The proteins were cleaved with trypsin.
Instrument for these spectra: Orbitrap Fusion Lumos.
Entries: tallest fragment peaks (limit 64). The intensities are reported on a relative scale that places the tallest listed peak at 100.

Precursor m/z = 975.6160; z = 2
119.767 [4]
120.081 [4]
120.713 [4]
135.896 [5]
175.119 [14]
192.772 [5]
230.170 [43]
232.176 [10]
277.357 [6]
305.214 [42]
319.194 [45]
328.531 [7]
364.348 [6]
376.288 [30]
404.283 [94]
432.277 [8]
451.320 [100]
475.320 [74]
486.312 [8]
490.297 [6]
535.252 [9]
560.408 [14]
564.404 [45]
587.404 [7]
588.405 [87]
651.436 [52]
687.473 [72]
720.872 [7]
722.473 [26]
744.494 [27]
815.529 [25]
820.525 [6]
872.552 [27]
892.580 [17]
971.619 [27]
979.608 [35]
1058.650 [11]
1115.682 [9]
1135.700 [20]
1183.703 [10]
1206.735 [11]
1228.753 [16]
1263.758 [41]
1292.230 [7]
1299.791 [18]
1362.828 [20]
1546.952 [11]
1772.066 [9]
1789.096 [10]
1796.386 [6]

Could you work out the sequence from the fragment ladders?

The precursor m/z of 975.6160 at charge 2+ translates to a neutral mass of 1949.217 Da.

y ions, from the C-terminus, starting at water plus a proton (19.018):
y1 451.320: +432.302 = K(+304.21)
y2 564.404: +113.084 = L/I
y3 651.436: +87.032 = S
y4 722.473: +71.037 = A
y6 892.580: +170.107 = a gap that fits A + V, or G + L/I (order open)
y7 979.608: +87.028 = S
y ion 1135.700: +156.092 = a gap that fits R, or G + V (order open)
y ion 1206.735: +71.035 = A
y ion 1263.758: +57.023 = G
y ion 1362.828: +99.070 = V
y ion 1546.952: +184.124 = a gap that fits A + L/I (order open)
Last y ion to whole peptide (MH+): 403.27 = V with the terminal +304.21

Here is the b series, read from the N-terminus and starting from a proton (1.007):
b1 404.283: +403.276 = V with the terminal +304.21
b2 475.320: +71.037 = A
b3 588.405: +113.085 = L/I
b4 687.473: +99.068 = V
b5 744.494: +57.021 = G
b6 815.529: +71.035 = A
b7 872.552: +57.023 = G
b8 971.619: +99.067 = V
b9 1058.650: +87.031 = S
b10 1115.682: +57.032 = G
b11 1228.753: +113.071 = L/I
b12 1299.791: +71.038 = A
The whole peptide (MH+ - H2O) lies 632.42 above the last b ion, matching an unassigned stretch

We match the spectrum to (tmtpro)-VAIVGAGVSGLASIK(tmtpro), calculated mass 1949.217 Da. The ladders do not distinguish L from I.

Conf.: 99%
Assignments: 305.214 is whole tag | 376.288 is a1 | 404.283 is b1 | 451.320 is y1 | 475.320 is b2 | 560.408 is a3 | 564.404 is y2 | 588.405 is b3 | 651.436 is y3 | 687.473 is b4 | 722.473 is y4 | 744.494 is b5 | 815.529 is b6 | 872.552 is b7 | 892.580 is y6 | 971.619 is b8 | 979.608 is y7 | 1058.650 is b9 | 1115.682 is b10 | 1135.700 is y9 | 1206.735 is y10 | 1228.753 is b11 | 1263.758 is y11 | 1299.791 is b12 | 1362.828 is y12 | 1546.952 is y14